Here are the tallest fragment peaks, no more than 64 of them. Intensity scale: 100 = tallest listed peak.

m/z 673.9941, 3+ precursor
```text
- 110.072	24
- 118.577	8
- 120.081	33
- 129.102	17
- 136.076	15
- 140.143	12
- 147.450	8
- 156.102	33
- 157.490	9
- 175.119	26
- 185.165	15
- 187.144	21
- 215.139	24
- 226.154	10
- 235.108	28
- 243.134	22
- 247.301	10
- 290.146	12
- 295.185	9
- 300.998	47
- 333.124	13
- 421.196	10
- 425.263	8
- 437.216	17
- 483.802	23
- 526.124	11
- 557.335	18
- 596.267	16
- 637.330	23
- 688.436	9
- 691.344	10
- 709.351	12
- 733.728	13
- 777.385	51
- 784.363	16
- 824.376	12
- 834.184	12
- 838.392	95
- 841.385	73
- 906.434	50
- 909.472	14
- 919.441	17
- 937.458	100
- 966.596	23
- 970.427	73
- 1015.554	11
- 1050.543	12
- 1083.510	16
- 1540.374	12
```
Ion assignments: 175.119 = y1 +R | 290.146 = y2 +D | 437.216 = y3 +F | 637.330 = y4 +K(lac) | 784.363 = y5 +M(ox) | 841.385 = y6 +G | 421.196 = y6++ | 970.427 = y7 +E | 1083.510 = y8 +I | 777.385 = y12++ | 215.139 = b2 +TL | 596.267 = b5 +HDE | 709.351 = b6 +L | 838.392 = b7 +E | 937.458 = b8 +V | 1050.543 = b9 +I | 906.434 = y7-CH4SO | 691.344 = b6-H2O | 919.441 = b8-H2O | 187.144 = a2 | 909.472 = a8 | 243.134 = internal EL | 110.072 = H immonium | 120.081 = F immonium
Likeliest peptide: TLHDELEVIEGM(ox)K(lac)FDR
Assignment confidence: 0.90
Could also be: none
Modified residues: oxidation on M12 and lactylation on K13
Elemental formula: C87H138N22O31S
Theoretical neutral mass: 2018.9619 Da
Intensity explained: 66%
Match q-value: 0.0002
Neutral mass: 2018.960 Da

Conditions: The biological source of the sample is Frankliniella sp. BIOUG14947-G11. Sample conditions: material: whole insect; extract: anti-lactyllysine immunoaffinity enrichment. The protein sample was treated with trypsin for digestion. These are HCD spectra acquired on Q Exactive HF.